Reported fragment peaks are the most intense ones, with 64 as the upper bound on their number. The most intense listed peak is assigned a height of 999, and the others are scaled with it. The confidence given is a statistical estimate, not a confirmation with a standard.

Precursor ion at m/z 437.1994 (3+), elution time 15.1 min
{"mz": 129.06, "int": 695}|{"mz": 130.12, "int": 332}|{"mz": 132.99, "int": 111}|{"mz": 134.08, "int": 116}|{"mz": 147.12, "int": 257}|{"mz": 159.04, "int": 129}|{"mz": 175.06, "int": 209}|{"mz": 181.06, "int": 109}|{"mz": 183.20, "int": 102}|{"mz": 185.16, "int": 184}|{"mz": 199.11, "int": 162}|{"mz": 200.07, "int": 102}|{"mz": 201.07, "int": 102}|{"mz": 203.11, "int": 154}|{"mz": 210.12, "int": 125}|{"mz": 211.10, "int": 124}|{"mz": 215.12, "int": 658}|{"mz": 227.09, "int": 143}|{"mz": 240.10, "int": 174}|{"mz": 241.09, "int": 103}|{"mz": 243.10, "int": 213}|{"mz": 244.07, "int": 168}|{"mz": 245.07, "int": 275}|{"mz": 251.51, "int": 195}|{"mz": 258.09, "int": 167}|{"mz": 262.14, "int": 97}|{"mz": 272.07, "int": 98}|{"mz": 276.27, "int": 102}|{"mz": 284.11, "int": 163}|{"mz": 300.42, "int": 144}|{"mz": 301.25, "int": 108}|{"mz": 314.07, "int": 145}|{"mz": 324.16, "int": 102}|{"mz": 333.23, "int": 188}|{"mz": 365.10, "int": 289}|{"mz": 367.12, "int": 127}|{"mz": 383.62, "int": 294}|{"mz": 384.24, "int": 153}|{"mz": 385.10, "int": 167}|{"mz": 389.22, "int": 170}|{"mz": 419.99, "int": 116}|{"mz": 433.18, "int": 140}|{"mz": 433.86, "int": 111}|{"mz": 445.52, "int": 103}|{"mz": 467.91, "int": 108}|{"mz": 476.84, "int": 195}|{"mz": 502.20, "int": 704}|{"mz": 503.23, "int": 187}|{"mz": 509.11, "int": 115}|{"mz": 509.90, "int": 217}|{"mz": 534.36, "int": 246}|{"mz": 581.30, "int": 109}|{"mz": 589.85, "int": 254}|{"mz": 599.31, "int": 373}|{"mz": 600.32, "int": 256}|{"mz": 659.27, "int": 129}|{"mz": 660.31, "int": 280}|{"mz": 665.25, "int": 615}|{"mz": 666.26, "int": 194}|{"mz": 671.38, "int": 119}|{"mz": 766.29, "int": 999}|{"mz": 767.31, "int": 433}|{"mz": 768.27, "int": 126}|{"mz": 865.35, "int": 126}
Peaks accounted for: 175.06 = y1 +R | 262.14 = y2 +S | 365.10 = y3 +C | 183.20 = y3(2+) | 502.20 = y4 +H | 665.25 = y5 +Y | 333.23 = y5(2+) | 766.29 = y6 +T | 383.62 = y6(2+) | 865.35 = y7 +V | 433.18 = y7(2+) | 476.84 = y8(2+) +S | 534.36 = y9(2+) +D | 243.10 = b2 +LE | 245.07 = y2-NH3 | 215.12 = a2 | 503.23 = y4 iso1 | 666.26 = y5 iso1 | 767.31 = y6 iso1
Candidate: LEDSVTYHCSR [0.99]
Calculated mass: 1308.5769 Da | Precursor error: -0.4 ppm | Bonds covered: 9 of 10 | Protein: Complement factor B (CFB, P00751) | Residues: 183-193 | Protein's organism: Homo sapiens | Precursor neutral mass: 1308.576 Da | Stretches of unproven order: L1-E2

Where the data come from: This one is from Homo sapiens. Experimental condition: material: cerebrospinal fluid; clinical group: non-pregnant. Digestion of the proteins employed trypsin. Spectra were acquired by HCD fragmentation; the instrument was Orbitrap Fusion Lumos. Fragment masses are of low resolution, good to about 0.5 m/z.